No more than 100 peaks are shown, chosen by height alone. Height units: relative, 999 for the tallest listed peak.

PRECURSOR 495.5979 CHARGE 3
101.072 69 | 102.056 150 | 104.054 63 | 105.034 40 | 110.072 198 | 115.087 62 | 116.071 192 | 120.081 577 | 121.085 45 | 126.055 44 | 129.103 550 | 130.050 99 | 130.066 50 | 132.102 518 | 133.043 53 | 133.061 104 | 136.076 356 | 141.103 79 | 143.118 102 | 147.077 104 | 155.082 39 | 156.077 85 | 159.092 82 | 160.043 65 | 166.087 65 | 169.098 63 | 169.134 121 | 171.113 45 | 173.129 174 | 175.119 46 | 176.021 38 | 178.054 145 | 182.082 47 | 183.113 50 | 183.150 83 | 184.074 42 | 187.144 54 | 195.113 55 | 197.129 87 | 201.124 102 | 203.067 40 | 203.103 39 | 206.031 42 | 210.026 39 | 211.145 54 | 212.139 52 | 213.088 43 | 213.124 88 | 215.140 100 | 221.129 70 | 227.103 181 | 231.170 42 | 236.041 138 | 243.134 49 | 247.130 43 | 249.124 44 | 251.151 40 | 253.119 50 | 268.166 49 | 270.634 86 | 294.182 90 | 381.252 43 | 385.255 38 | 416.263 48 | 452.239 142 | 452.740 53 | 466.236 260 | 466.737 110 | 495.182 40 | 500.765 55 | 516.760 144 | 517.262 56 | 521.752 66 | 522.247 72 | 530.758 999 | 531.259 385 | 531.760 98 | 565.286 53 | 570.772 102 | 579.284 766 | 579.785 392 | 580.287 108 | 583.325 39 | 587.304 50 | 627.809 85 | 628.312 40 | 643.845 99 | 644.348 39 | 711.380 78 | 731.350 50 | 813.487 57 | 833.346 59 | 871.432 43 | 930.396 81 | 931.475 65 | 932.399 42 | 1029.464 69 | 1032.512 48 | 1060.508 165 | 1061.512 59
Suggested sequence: KVDRPDGYEPPVL
Estimated confidence: firm, 99%
Elemental formula: C67H105N17O21; Monoisotopic mass: 1483.7671 Da; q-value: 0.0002; Observed mass: 1483.772 Da; Stretches of unproven order: K1-D6, G7-Y8
Marked peaks: 102.056 immonium E, 132.102 y1, 136.076 immonium Y, 211.145 b2-17, 231.170 y2, 294.182 internal PPV, 466.236 b8^2, 466.737 b8^2+i, 521.752 b9-18^2, 522.247 b9-17^2, 530.758 b9^2, 531.259 b9^2+i, 531.760 b9^2+2i, 570.772 b10-17^2, 579.284 b10^2, 579.785 b10^2+i, 580.287 b10^2+2i, 627.809 b11^2, 628.312 b11^2+i, 711.380 b6, 1032.512 a9, 1060.508 b9, 1061.512 b9+i

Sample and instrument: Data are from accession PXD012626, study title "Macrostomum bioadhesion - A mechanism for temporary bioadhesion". The material is from Macrostomum lignano. Recorded for this sample: strain: DV1; material: tail tissue; extract: deglycosylated. Proteins were cut into peptides with Lys-N. Mass spectrometer Q Exactive, fragmentation HCD.